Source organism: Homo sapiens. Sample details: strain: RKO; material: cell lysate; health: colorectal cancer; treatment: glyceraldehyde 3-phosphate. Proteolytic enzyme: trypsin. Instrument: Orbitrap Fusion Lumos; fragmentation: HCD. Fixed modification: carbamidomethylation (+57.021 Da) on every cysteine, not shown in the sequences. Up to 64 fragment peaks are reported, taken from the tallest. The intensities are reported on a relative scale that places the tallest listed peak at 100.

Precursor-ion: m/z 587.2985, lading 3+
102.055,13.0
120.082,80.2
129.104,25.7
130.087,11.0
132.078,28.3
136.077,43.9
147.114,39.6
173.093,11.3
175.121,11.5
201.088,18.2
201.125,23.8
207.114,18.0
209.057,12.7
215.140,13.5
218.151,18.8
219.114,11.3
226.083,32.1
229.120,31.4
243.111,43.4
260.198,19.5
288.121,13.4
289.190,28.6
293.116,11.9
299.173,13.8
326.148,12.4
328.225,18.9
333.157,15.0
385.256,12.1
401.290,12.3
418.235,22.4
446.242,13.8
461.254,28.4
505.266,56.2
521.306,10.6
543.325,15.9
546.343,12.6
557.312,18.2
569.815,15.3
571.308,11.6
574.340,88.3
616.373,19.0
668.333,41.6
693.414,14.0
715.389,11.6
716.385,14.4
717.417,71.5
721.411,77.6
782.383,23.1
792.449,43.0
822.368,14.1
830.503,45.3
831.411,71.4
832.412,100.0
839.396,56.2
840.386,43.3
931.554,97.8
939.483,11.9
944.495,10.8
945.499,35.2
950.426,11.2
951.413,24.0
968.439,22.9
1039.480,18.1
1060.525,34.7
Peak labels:
y_1 +K 147.114
y_2 +A 218.151
y_3 +A 289.190
y_4 +E 418.235
y_5 +S 505.266
y_6 +Y 668.333
y_7 +N 782.383
y_8 +G 839.396
y_9 +Q[Deamidated] 968.439
y_10 +A 1039.480
b_4 461.254
b_5 +L 574.340
b_6 +F 721.411
b_7 +A 792.449
y_1-H2O 129.104
y_1-NH3 130.087
y_2-NH3 201.125
y_8-NH3 822.368
y_9-H2O 950.426
y_9-NH3 951.413
b_5-NH3 557.312
a_5 546.343
a_6 693.414
int. AQ[Deamidated]-CO 173.093
int. AQ[Deamidated] 201.088
int. FA 219.114
int. SEA 288.121
int. NAL 299.173
int. FNA 333.157
int. FNAL 446.242
imm. E 102.055
imm. F 120.082
imm. Y 136.077
Candidate: KFNALFAQ[Deamidated]GNYSEAAK
Reliability: moderate
Runners-up: KFNALFAQGN[Deamidated]YSEAAK [very weak]
The peaks do not settle the modification site.
Protein match: Clathrin heavy chain 1 (CLTC, Q00610)